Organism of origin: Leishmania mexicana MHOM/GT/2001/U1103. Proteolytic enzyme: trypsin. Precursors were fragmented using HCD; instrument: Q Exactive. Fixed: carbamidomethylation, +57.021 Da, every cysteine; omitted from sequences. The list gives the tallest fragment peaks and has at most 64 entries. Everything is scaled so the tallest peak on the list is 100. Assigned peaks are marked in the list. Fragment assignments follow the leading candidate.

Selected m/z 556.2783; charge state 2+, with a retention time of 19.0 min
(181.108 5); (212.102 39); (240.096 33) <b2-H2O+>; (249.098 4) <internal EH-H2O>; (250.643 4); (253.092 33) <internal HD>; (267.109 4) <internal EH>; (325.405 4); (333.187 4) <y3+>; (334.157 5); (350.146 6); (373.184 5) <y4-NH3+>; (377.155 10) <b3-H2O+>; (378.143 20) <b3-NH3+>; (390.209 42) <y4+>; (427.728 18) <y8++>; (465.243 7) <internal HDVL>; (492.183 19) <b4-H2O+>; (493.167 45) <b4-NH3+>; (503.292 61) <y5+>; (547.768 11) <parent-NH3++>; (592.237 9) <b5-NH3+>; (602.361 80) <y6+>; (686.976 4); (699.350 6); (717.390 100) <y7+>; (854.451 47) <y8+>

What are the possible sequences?
QEHDVLGTGR
Estimated confidence: 99%
Alternative assignments: none found

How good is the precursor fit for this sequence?
Taking 556.2782 as the calculated m/z, the error equals +0.2 ppm.

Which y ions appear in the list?
y3, y4, y5, y6, y7 and y8.

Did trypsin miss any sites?
None present.